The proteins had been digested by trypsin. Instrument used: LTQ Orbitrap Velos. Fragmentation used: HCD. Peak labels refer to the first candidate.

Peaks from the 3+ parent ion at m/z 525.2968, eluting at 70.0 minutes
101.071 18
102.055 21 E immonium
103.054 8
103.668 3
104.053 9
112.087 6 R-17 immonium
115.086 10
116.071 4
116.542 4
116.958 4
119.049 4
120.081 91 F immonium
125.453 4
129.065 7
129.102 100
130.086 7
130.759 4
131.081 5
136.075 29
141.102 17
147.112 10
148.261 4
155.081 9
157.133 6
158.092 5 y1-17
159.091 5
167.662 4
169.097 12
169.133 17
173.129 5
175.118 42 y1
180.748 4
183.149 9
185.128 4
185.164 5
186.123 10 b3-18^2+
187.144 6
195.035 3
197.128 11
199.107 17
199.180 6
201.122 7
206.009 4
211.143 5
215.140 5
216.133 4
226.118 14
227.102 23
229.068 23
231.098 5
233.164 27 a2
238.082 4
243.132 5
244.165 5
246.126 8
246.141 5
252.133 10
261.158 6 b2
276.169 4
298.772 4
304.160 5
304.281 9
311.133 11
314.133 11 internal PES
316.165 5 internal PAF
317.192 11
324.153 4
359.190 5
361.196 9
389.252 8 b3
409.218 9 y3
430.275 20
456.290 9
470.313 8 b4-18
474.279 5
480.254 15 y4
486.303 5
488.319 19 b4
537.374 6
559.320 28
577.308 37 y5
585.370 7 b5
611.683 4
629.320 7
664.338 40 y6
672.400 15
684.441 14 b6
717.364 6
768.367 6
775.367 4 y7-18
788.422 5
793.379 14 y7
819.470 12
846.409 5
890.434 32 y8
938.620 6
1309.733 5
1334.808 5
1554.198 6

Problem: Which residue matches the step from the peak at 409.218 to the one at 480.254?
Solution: Taking the difference yields 71.036, in agreement with alanine (A), residue mass 71.037.

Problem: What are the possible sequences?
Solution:
1) FLKVPVPESPAFSR - almost certain